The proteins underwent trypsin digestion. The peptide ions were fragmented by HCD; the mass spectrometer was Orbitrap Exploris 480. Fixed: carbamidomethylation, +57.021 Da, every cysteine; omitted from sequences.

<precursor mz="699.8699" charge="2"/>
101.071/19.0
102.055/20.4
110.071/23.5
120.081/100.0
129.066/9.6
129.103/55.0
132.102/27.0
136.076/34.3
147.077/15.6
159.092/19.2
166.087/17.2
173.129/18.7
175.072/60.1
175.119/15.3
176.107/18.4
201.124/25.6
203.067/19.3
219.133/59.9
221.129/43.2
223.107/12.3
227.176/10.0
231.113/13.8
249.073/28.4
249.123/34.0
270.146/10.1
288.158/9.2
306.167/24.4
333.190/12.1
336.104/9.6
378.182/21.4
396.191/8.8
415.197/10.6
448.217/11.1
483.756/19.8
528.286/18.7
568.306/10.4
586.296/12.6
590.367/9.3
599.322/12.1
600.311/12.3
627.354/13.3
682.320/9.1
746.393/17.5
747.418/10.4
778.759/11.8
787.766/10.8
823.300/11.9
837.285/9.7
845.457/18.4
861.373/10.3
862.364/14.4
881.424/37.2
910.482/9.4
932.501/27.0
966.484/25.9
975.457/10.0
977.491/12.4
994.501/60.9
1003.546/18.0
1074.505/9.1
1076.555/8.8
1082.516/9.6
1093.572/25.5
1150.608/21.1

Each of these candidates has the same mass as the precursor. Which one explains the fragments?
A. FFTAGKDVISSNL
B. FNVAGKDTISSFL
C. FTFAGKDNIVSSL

C: FTFAGKDNIVSSL. Matched b and y ions stand at 4 for A, 2 for B and 11 for C.

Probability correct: 0.99
Fragment ions: y1 (132.102) | y2 (219.133) | y3 (306.167) | y9 (932.501) | y10 (1003.546) | y11 (1150.608) | b2 (249.123) | b3 (396.191) | b8 (881.424) | b9 (994.501) | b10 (1093.572) | y2-H2O (201.124) | y3-H2O (288.158) | b2-H2O (231.113) | b3-H2O (378.182) | b9-NH3 (977.491) | b10-NH3 (1076.555) | a2 (221.129) | internal-AG-CO (101.071) | internal-AG (129.066) | internal-SS-CO (147.077) | internal-SS (175.072) | internal-GKDN (415.197) | Imm-F (120.081)